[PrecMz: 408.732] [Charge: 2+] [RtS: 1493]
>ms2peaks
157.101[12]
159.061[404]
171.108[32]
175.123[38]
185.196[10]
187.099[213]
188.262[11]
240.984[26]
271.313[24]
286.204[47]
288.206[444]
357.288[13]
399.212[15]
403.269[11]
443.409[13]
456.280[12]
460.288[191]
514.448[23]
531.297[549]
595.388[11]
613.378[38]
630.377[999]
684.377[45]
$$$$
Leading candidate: SVVAGDLR (confidence 98%)
Calculated mass: 815.4501 Da; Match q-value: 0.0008
Annotated peaks:
y(1) 175.123
y(2) 288.206
y(5) 531.297
y(6) 630.377

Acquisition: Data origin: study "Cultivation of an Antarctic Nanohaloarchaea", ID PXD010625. Recorded for this sample: run type: fraction series; organism: Candidatus Nanohaloarchaeum antarcticus with Halorubrum lacusprofundi (enrichment co-culture); material: cells (whole cell protein extract); extract: SDS-PAGE gel slice, in-gel trypsin digest; fraction: gel slice 175-315 kDa. The peptides result from digestion with trypsin. MS/MS acquired on Orbitrap Fusion Lumos.